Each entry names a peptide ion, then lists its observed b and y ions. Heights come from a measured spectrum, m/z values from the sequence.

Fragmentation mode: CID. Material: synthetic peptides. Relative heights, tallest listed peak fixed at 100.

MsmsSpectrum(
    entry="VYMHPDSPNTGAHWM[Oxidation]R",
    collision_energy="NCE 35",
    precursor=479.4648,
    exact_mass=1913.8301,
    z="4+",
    msms={175.119: (1, "y(1)"), 258.455: (1, "y(6)(3+)"), 263.139: (6, "b(2)"), 266.123: (1, "b(4)(2+)"), 314.649: (1, "b(5)(2+)"), 322.154: (1, "y(2)"), 323.150: (1, "y(4)(2+)"), 358.668: (1, "y(5)(2+)"), 362.503: (2, "y(9)(3+)"), 372.163: (1, "b(6)(2+)"), 387.179: (1, "y(6)(2+)"), 391.514: (1, "y(10)(3+)"), 394.180: (1, "b(3)"), 415.679: (1, "b(7)(2+)"), 437.703: (1, "y(7)(2+)"), 462.207: (20, "y(12)(3+)"), 494.725: (1, "y(8)(2+)"), 507.893: (8, "y(13)(3+)"), 508.234: (8, "y(3)"), 521.227: (1, "b(9)(2+)"), 531.238: (3, "b(4)"), 543.251: (2, "y(9)(2+)"), 551.573: (100, "y(14)(3+)"), 580.913: (1, "b(15)(3+)"), 586.767: (4, "y(10)(2+)"), 600.261: (4, "b(11)(2+)"), 628.291: (1, "b(5)"), 635.780: (1, "b(12)(2+)"), 644.280: (1, "y(11)(2+)"), 645.293: (1, "y(4)"), 692.807: (26, "y(12)(2+)"), 716.330: (1, "y(5)"), 743.318: (1, "b(6)"), 761.336: (1, "y(13)(2+)"), 773.351: (1, "y(6)"), 797.349: (1, "b(14)(2+)"), 830.350: (1, "b(7)"), 874.399: (1, "y(7)"), 927.403: (1, "b(8)"), 1041.446: (1, "b(9)"), 1085.495: (1, "y(9)")}
)

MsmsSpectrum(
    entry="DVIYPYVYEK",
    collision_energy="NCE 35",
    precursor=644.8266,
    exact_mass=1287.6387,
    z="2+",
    msms={215.103: (18, "b(2)"), 276.155: (1, "y(2)"), 328.187: (39, "b(3)"), 351.179: (1, "y(5)(2+)"), 399.705: (5, "y(6)(2+)"), 439.219: (4, "y(3)"), 481.237: (5, "y(7)(2+)"), 491.250: (27, "b(4)"), 537.779: (29, "y(8)(2+)"), 538.287: (29, "y(4)"), 587.313: (1, "y(9)(2+)"), 588.303: (2, "b(5)"), 701.350: (2, "y(5)"), 751.366: (1, "b(6)"), 798.403: (100, "y(6)"), 850.435: (4, "b(7)"), 961.467: (96, "y(7)"), 1013.498: (1, "b(8)"), 1074.551: (39, "y(8)"), 1142.540: (2, "b(9)")}
)

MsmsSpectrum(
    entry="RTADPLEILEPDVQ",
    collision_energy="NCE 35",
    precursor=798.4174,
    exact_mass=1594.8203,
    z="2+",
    msms={246.145: (3, "y(2)"), 258.156: (1, "b(2)"), 329.193: (1, "b(3)"), 361.172: (1, "y(3)"), 392.203: (1, "b(7)(2+)"), 444.220: (5, "b(4)"), 448.745: (1, "b(8)(2+)"), 458.225: (64, "y(4)"), 505.287: (1, "b(9)(2+)"), 541.273: (1, "b(5)"), 569.809: (4, "b(10)(2+)"), 587.267: (14, "y(5)"), 618.335: (1, "b(11)(2+)"), 654.357: (3, "b(6)"), 675.849: (2, "b(12)(2+)"), 700.351: (9, "y(6)"), 725.383: (23, "b(13)(2+)"), 783.400: (14, "b(7)"), 813.435: (6, "y(7)"), 896.484: (17, "b(8)"), 942.478: (2, "y(8)"), 1009.568: (29, "b(9)"), 1055.562: (1, "y(9)"), 1138.610: (100, "b(10)"), 1152.615: (3, "y(10)"), 1235.663: (1, "b(11)"), 1267.642: (1, "y(11)"), 1338.679: (1, "y(12)"), 1350.690: (2, "b(12)"), 1449.758: (8, "b(13)")}
)

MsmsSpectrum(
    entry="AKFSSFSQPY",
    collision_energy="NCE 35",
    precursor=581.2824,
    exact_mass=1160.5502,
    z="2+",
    msms={182.081: (1, "y(1)"), 200.139: (8, "b(2)"), 261.140: (1, "b(5)(2+)"), 279.134: (76, "y(2)"), 347.208: (3, "b(3)"), 378.190: (1, "b(7)(2+)"), 407.193: (2, "y(3)"), 434.240: (8, "b(4)"), 442.219: (1, "b(8)(2+)"), 490.745: (4, "b(9)(2+)"), 494.225: (5, "y(4)"), 521.272: (8, "b(5)"), 545.764: (3, "y(9)(2+)"), 641.293: (7, "y(5)"), 668.340: (11, "b(6)"), 728.325: (8, "y(6)"), 755.372: (8, "b(7)"), 815.357: (4, "y(7)"), 883.431: (100, "b(8)"), 962.425: (43, "y(8)"), 980.484: (1, "b(9)"), 1090.520: (1, "y(9)")}
)

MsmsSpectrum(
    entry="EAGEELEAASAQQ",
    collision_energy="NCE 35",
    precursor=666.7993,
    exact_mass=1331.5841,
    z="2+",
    msms={201.087: (1, "b(2)"), 258.108: (7, "b(3)"), 275.135: (11, "y(2)"), 346.172: (10, "y(3)"), 387.151: (2, "b(4)"), 433.204: (63, "y(4)"), 504.241: (27, "y(5)"), 516.194: (5, "b(5)"), 575.278: (43, "y(6)"), 629.278: (18, "b(6)"), 704.321: (20, "y(7)"), 758.320: (37, "b(7)"), 817.405: (7, "y(8)"), 829.357: (29, "b(8)"), 900.395: (100, "b(9)"), 946.448: (3, "y(9)"), 987.427: (20, "b(10)"), 1058.464: (13, "b(11)"), 1075.490: (1, "y(10)"), 1132.512: (1, "y(11)"), 1186.522: (23, "b(12)"), 1203.549: (1, "y(12)")}
)

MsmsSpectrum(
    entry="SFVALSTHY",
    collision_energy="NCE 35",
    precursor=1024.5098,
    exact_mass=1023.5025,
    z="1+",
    msms={319.140: (28, "y(2)"), 334.176: (6, "b(3)"), 405.213: (17, "b(4)"), 420.188: (25, "y(3)"), 507.220: (50, "y(4)"), 518.297: (24, "b(5)"), 605.329: (6, "b(6)"), 620.304: (31, "y(5)"), 691.341: (44, "y(6)"), 706.377: (7, "b(7)"), 790.409: (21, "y(7)"), 843.436: (100, "b(8)"), 937.478: (1, "y(8)")}
)

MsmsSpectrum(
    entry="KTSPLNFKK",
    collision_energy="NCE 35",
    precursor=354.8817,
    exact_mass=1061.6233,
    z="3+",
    msms={138.108: (1, "y(2)(2+)"), 147.113: (5, "y(1)"), 159.095: (1, "b(3)(2+)"), 207.621: (2, "b(4)(2+)"), 211.642: (4, "y(3)(2+)"), 230.150: (1, "b(2)"), 264.163: (3, "b(5)(2+)"), 268.663: (13, "y(4)(2+)"), 275.208: (5, "y(2)"), 317.182: (4, "b(3)"), 321.184: (1, "b(6)(2+)"), 325.205: (1, "y(5)(2+)"), 373.732: (21, "y(6)(2+)"), 394.719: (1, "b(7)(2+)"), 414.235: (32, "b(4)"), 417.248: (31, "y(7)(2+)"), 422.276: (23, "y(3)"), 458.766: (18, "b(8)(2+)"), 467.771: (100, "y(8)(2+)"), 527.319: (7, "b(5)"), 536.319: (59, "y(4)"), 641.362: (1, "b(6)"), 649.403: (1, "y(5)"), 746.456: (7, "y(6)"), 788.430: (1, "b(7)")}
)

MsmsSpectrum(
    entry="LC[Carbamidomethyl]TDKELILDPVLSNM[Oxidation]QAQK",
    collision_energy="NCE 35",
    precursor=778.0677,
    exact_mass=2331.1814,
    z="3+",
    msms={274.122: (2, "b(2)"), 275.171: (5, "y(2)"), 309.649: (1, "b(5)(2+)"), 311.155: (1, "y(5)(2+)"), 346.208: (8, "y(3)"), 368.176: (1, "y(6)(2+)"), 374.171: (1, "b(6)(2+)"), 375.170: (1, "b(3)"), 411.692: (3, "y(7)(2+)"), 430.713: (2, "b(7)(2+)"), 468.234: (13, "y(8)(2+)"), 474.267: (13, "y(4)"), 487.255: (10, "b(8)(2+)"), 490.197: (2, "b(4)"), 517.769: (1, "y(9)(2+)"), 543.797: (8, "b(9)(2+)"), 566.295: (69, "y(10)(2+)"), 601.310: (45, "b(10)(2+)"), 618.292: (2, "b(5)"), 621.302: (16, "y(5)"), 623.808: (15, "y(11)(2+)"), 649.837: (11, "b(11)(2+)"), 680.350: (15, "y(12)(2+)"), 699.371: (71, "b(12)(2+)"), 735.345: (35, "y(6)"), 747.334: (6, "b(6)"), 755.913: (51, "b(13)(2+)"), 793.435: (1, "y(14)(2+)"), 799.429: (17, "b(14)(2+)"), 822.377: (100, "y(7)"), 856.450: (7, "b(15)(2+)"), 860.418: (16, "b(7)"), 922.003: (2, "y(16)(2+)"), 929.968: (16, "b(16)(2+)"), 935.461: (46, "y(8)"), 973.502: (33, "b(8)"), 979.517: (1, "y(17)(2+)"), 993.997: (27, "b(17)(2+)"), 1030.041: (48, "y(18)(2+)"), 1034.530: (7, "y(9)"), 1086.586: (30, "b(9)"), 1093.545: (85, "b(19)(2+)"), 1131.583: (33, "y(10)"), 1201.613: (59, "b(10)"), 1246.610: (10, "y(11)"), 1298.666: (1, "b(11)"), 1359.694: (1, "y(12)"), 1397.734: (9, "b(12)"), 1472.778: (1, "y(13)"), 1510.819: (1, "b(13)"), 1585.862: (1, "y(14)"), 1597.851: (1, "b(14)"), 1842.999: (1, "y(16)"), 1858.929: (1, "b(16)")}
)